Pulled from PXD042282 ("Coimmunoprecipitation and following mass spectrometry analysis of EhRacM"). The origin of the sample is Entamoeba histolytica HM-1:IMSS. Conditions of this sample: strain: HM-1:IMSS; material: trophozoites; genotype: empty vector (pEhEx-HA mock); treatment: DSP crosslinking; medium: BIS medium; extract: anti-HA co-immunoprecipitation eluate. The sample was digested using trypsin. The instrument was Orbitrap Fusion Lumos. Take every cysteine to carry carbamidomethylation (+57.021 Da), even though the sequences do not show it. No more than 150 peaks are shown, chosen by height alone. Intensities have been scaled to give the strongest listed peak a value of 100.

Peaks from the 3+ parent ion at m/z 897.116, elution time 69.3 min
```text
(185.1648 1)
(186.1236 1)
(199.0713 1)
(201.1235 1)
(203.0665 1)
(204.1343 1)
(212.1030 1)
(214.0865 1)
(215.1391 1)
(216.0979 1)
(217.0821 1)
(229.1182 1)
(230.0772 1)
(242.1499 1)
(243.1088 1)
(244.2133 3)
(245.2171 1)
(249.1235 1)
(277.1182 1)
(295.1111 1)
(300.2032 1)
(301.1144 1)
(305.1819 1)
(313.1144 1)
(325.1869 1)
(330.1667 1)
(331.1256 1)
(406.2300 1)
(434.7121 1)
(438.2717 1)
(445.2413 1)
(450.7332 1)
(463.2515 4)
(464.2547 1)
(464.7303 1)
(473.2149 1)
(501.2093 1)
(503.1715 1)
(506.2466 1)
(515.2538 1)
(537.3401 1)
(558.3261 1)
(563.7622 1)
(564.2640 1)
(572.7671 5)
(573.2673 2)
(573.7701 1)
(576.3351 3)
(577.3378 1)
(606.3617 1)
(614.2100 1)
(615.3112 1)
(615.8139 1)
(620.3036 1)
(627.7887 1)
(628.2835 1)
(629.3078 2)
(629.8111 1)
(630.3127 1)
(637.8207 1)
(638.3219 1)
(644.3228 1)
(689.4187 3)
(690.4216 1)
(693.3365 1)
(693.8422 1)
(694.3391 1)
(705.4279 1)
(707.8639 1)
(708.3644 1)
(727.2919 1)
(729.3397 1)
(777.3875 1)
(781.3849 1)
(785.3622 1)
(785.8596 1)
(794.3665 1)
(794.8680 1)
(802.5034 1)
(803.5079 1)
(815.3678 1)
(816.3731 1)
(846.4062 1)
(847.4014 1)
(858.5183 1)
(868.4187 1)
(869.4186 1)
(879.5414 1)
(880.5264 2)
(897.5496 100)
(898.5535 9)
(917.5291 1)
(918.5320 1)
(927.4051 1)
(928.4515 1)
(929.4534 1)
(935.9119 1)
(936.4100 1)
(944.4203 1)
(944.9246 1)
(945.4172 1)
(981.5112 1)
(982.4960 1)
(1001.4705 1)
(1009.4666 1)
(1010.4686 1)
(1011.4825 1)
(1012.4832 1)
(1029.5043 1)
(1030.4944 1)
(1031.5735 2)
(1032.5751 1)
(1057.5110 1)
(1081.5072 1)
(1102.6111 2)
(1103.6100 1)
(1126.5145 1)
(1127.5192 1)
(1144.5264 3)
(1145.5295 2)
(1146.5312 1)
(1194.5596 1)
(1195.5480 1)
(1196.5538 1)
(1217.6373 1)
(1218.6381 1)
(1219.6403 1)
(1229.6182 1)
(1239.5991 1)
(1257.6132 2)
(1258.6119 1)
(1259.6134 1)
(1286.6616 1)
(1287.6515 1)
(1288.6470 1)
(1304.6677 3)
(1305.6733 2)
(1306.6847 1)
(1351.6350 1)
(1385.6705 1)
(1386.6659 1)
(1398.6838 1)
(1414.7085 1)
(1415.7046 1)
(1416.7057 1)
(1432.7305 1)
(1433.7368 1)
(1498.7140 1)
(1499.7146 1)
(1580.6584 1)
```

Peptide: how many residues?
The peptide has 25 residues.

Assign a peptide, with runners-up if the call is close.
FESHKGEITDIQSDANDILLGTTGK
Assignment confidence: high, 99%

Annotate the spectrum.
* 204.1343 = y2
* 305.1819 = y3
* 406.2300 = y4
* 463.2515 = y5
* 576.3351 = y6
* 689.4187 = y7
* 802.5034 = y8
* 917.5291 = y9
* 1031.5735 = y10
* 1102.6111 = y11
* 1217.6373 = y12
* 1304.6677 = y13
* 1432.7305 = y14
* 277.1182 = b2
* 501.2093 = b4
* 629.3078 = b5
* 815.3678 = b7
* 928.4515 = b8
* 464.7303 = b8++
* 1029.5043 = b9
* 515.2538 = b9++
* 1144.5264 = b10
* 572.7671 = b10++
* 1257.6132 = b11
* 1385.6705 = b12
* 693.3365 = b12++
* 794.3665 = b14++
* 944.4203 = b17++
* 1057.5110 = b19++
* 186.1236 = y2-H2O
* 445.2413 = y5-H2O
* 558.3261 = y6-H2O
* 1286.6616 = y13-H2O
* 1287.6515 = y13-NH3
* 644.3228 = y13-NH3++
* 1414.7085 = y14-H2O
* 1415.7046 = y14-NH3
* 707.8639 = y14-H2O++
* 1011.4825 = b9-H2O
* 506.2466 = b9-H2O++
* 1126.5145 = b10-H2O
* 563.7622 = b10-H2O++
* 1239.5991 = b11-H2O
* 620.3036 = b11-H2O++
* 785.3622 = b14-H2O++
* 785.8596 = b14-NH3++
* 935.9119 = b17-NH3++
* 249.1235 = a2
* 473.2149 = a4
* 1229.6182 = a11
* 199.0713 = internal ES-H2O
* 201.1235 = internal DI-CO
* 203.0665 = internal SD
* 215.1391 = internal IT
* 216.0979 = internal QS
* 217.0821 = internal ES
* 229.1182 = internal DI
* 230.0772 = internal ND
* 242.1499 = internal IQ
* 301.1144 = internal DAN
* 313.1144 = internal QSD-H2O
* 330.1667 = internal ITD
* 331.1256 = internal QSD
* 464.2547 = y5 isotope
* 564.2640 = b10-H2O++ isotope
* 573.2673 = b10++ isotope
* 573.7701 = b10++ 2nd isotope
* 577.3378 = y6 isotope
* 630.3127 = b5 isotope
* 690.4216 = y7 isotope
* 693.8422 = b12++ isotope
* 694.3391 = b12++ 2nd isotope
* 708.3644 = y14-H2O++ isotope
* 794.8680 = b14++ isotope
* 803.5079 = y8 isotope
* 816.3731 = b7 isotope
* 918.5320 = y9 isotope
* 929.4534 = b8 isotope
* 936.4100 = b17-NH3++ isotope
* 944.9246 = b17++ isotope
* 1012.4832 = b9-H2O isotope
* 1032.5751 = y10 isotope
* 1103.6100 = y11 isotope
* 1127.5192 = b10-H2O isotope
* 1145.5295 = b10 isotope
* 1146.5312 = b10 2nd isotope
* 1218.6381 = y12 isotope
* 1219.6403 = y12 2nd isotope
* 1258.6119 = b11 isotope
* 1259.6134 = b11 2nd isotope
* 1288.6470 = y13-NH3 isotope
* 1305.6733 = y13 isotope
* 1306.6847 = y13 2nd isotope
* 1386.6659 = b12 isotope
* 1416.7057 = y14-NH3 isotope
* 1433.7368 = y14 isotope

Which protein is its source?
Serine-threonine kinase receptor-associated protein (EHI_118720, C4LYM0), residues 188 to 212.

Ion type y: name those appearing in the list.
y2, y3, y4, y5, y6, y7, y8, y9, y10, y11, y12, y13 and y14.

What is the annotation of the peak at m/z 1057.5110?
m/z 1057.5110 is b19++: the first 19 residues (FESHKGEITDIQSDANDIL), charge 2+.

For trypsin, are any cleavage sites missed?
Missed cleavage count: 1; located after K5.